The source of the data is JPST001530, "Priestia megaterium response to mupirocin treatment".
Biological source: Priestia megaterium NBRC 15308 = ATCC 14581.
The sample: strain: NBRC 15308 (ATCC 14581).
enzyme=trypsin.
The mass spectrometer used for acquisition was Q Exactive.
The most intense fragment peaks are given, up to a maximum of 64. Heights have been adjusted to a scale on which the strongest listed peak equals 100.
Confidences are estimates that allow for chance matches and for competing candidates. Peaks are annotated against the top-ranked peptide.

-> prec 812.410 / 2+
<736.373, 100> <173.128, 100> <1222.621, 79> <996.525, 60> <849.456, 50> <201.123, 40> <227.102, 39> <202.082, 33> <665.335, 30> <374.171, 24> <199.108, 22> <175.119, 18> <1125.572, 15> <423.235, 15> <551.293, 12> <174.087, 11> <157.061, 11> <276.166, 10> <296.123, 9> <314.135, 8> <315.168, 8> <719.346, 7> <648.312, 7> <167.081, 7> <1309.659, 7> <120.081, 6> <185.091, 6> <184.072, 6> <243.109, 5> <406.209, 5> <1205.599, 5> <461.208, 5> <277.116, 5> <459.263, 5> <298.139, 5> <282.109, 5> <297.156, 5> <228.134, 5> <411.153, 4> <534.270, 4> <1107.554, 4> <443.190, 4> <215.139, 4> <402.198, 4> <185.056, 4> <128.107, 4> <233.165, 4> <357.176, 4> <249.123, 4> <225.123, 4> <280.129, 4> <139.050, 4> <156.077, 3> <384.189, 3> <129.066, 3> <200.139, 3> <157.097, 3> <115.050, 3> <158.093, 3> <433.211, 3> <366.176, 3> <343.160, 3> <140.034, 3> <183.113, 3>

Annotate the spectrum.
y1 (175.119), y2 (276.166), y3 (423.235), y4 (551.293), y5 (665.335), y6 (736.373), y7 (849.456), y8 (996.525), y9 (1125.572), y10 (1222.621), y11 (1309.659), b2 (201.123), b3 (315.168), b4 (402.198), y1-17 (158.093), y3-17 (406.209), y4-17 (534.270), y5-17 (648.312), y6-17 (719.346), y9-18 (1107.554), y10-17 (1205.599), b2-18 (183.113), b3-18 (297.156), b3-17 (298.139), b4-18 (384.189), a2 (173.128), int. SP-28 (157.097), int. SP-18 (167.081), int. NS-28 (174.087), int. NS-18 (184.072), int. SP (185.091), int. PE-28 (199.108), int. LN-28 (200.139), int. NS (202.082), int. PE (227.102), int. LN (228.134), int. NQ (243.109), int. FT (249.123), int. EF (277.116), int. SPE-18 (296.123), int. SPE (314.135), int. PEF (374.171), immonium F (120.081)

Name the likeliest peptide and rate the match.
{"SLNSPEFIANQFTR": "high"}

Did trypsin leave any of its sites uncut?
The peptide contains none.

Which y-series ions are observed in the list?
y1, y2, y3, y4, y5, y6, y7, y8, y9, y10 and y11.

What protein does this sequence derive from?
Insulinase family protein (BG04_1043, A0A0B6AUB6), residues 370 to 383.

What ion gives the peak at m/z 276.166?
The ion y2 gives the peak at m/z 276.166; it corresponds to the last 2 residues (TR), charge 1+.